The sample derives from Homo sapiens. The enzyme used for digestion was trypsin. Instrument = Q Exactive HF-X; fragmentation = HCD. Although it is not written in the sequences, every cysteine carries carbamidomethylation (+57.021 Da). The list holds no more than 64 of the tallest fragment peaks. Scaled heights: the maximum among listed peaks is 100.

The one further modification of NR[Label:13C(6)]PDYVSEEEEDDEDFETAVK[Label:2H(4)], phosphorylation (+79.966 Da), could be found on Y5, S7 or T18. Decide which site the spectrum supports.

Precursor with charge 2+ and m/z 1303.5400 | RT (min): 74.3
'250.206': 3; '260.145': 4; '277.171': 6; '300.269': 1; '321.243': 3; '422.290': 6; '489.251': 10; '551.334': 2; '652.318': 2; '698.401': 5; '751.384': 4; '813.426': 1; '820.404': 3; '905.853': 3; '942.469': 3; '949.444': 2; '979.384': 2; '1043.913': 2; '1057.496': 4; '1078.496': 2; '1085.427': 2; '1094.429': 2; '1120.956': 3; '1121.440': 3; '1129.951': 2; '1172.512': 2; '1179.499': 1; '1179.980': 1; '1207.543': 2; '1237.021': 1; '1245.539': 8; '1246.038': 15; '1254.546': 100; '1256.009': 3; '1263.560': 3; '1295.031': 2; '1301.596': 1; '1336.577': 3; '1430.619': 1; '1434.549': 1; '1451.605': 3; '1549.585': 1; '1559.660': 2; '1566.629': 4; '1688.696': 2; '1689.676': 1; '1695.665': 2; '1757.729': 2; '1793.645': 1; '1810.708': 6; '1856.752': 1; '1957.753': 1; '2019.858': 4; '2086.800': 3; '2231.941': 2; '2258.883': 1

S7 is the modified position, so the peptide reads NR[Label:13C(6)]PDYVS[Phospho]EEEEDDEDFETAVK[Label:2H(4)]. Localization to S7 is in line with b5 at 652.318 and b6 at 751.384; localization to Y5 is not. y4 at 422.290, y6 at 698.401 and y9 at 1057.496 can be matched with the modification on S7, but not with it on T18.

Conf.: confident
Peak labels: 250.206 y2; 260.145 b2-NH3; 277.171 b2; 321.243 y3; 422.290 y4; 489.251 b4; 551.334 y5; 652.318 b5; 698.401 y6; 751.384 b6; 813.426 y7; 820.404 b7-H3PO4; 905.853 b15-H3PO4^2; 942.469 y8; 949.444 b8-H3PO4; 979.384 b16-H3PO4^2; 1043.913 b17-H3PO4^2; 1057.496 y9; 1078.496 b9-H3PO4; 1094.429 b18-H3PO4^2; 1129.951 b19-H3PO4^2; 1254.546 p-H3PO4^2; 1295.031 p-NH3^2; 1336.577 b11-H3PO4; 1430.619 y12; 1434.549 b11; 1451.605 b12-H3PO4; 1549.585 b12; 1559.660 y13; 1566.629 b13-H3PO4; 1688.696 y14; 1695.665 b14-H3PO4; 1757.729 y15-H3PO4; 1793.645 b14; 1810.708 b15-H3PO4; 1957.753 b16-H3PO4; 2019.858 y17-H3PO4; 2086.800 b17-H3PO4; 2231.941 y19-H3PO4; 2258.883 b19-H3PO4